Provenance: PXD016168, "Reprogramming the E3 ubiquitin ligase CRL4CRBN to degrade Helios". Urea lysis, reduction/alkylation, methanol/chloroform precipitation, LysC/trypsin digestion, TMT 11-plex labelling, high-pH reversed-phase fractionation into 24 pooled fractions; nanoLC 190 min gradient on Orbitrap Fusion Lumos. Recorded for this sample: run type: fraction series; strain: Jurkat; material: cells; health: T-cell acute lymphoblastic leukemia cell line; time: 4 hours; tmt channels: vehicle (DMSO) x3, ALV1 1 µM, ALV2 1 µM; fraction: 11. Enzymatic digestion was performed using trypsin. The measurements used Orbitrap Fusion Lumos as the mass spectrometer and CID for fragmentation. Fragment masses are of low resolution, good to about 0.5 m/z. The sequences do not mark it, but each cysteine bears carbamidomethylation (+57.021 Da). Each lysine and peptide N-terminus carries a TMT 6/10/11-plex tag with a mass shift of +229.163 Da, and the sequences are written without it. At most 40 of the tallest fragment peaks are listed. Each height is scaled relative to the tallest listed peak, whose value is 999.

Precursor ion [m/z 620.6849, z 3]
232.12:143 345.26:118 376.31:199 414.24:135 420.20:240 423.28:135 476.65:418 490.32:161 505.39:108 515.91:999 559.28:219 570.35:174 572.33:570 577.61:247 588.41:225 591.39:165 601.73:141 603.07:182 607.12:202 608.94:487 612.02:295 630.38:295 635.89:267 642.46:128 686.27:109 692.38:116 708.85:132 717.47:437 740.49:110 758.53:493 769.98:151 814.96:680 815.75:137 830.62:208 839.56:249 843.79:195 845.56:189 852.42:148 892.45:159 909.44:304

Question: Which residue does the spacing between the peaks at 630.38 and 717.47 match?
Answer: Difference 87.09, in line with serine (S) (residue mass 87.03).

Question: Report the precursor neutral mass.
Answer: Using (m/z − 1.00728) × 3, the mass is 1859.033 Da.

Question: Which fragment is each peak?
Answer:
232.12: y2 +GR
345.26: y3 +L
559.28: y5 +DV
630.38: y6 +A
717.47: y7 +S
830.62: y8 +L
601.73: y12(2+)
845.56: b6
515.91: b8(2+) +NA
572.33: b9(2+) +L
708.85: b12(2+) +SAD
758.53: b13(2+) +V
814.96: b14(2+) +L
843.79: b15(2+) +G
607.12: b10-18(2+)
642.46: b4-17 or b11-18(2+)

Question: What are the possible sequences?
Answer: SIQTSVNALSADVLGR
How sure: 99%

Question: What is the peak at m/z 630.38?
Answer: At m/z 630.38: y6, corresponding to the last 6 residues (ADVLGR), charge 1+.